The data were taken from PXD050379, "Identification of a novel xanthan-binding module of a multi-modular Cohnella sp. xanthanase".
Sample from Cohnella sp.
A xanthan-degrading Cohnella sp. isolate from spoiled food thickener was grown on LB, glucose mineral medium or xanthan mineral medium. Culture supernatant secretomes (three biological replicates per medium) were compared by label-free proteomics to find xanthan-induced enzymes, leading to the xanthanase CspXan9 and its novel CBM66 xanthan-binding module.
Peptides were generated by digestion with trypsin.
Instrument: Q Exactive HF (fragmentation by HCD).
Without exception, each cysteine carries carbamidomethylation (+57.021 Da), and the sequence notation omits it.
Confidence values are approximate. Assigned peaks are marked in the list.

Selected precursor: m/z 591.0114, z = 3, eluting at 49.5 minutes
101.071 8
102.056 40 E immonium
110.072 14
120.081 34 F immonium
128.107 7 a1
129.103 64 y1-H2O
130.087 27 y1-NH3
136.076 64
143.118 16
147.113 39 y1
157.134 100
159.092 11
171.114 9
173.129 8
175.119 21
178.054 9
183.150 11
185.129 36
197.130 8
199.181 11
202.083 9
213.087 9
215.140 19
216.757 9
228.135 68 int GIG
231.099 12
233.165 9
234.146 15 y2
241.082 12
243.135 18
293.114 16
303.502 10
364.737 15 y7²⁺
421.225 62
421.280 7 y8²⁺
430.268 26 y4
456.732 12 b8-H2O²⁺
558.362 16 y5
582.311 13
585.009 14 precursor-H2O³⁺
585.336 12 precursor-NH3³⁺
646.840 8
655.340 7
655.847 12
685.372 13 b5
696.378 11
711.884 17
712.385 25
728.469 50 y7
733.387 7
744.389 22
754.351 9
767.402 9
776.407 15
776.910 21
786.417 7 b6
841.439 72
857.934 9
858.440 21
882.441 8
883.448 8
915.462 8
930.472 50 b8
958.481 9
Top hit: (ac)-IRFPETSGIGIKPVSK, probability 50%
Observed mass: 1770.012 Da